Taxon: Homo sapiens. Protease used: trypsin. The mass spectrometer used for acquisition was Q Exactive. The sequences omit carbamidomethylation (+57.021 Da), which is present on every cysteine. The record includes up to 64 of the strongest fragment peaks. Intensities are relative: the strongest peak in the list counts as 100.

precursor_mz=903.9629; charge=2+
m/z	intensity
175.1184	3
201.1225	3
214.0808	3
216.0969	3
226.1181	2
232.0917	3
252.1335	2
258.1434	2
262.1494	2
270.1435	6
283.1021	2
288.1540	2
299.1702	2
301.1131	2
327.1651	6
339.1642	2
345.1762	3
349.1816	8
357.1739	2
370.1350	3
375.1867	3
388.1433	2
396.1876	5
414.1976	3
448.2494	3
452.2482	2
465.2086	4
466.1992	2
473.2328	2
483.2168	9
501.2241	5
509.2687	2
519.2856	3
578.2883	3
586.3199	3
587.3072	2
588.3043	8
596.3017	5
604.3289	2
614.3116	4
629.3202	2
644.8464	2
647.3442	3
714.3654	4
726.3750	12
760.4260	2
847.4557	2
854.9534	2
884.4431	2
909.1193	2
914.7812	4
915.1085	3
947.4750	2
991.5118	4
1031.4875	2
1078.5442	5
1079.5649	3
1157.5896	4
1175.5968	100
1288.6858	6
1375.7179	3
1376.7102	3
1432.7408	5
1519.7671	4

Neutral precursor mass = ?
1805.911 Da, the result of (m/z minus 1.00728) times 2.

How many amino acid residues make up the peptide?
19 amino acid residues.

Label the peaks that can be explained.
175.1184: y1, 201.1225: internal SI, 214.0808: internal SGS-H2O, 232.0917: internal SGS, 258.1434: internal ISG, 262.1494: y2, 270.1435: b3-H2O, 288.1540: b3, 299.1702: internal QAV, 345.1762: internal SISG, 349.1816: y3, 357.1739: b4-H2O, 375.1867: b4, 414.1976: b5-H2O, 448.2494: y4, 501.2241: b6-H2O, 519.2856: y5, 588.3043: y12 2+, 614.3116: b7-H2O, 644.8464: y13 2+, 647.3442: y6, 760.4260: y7, 847.4557: y8, 991.5118: y10, 1078.5442: y11, 1157.5896: y12-H2O, 1175.5968: y12, 1288.6858: y13, 1375.7179: y14, 1376.7102: y14 13C, 1432.7408: y15, 1519.7671: y16

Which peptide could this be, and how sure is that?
{"SSISGSLPSSGSLQAVSSR": "99%"}

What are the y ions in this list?
y1, y2, y3, y4, y5, y6, y7, y8, y10, y11, y12, y13, y14, y15 and y16.

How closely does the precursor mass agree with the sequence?
theoretical_mz=903.9632; error=-0.4 ppm.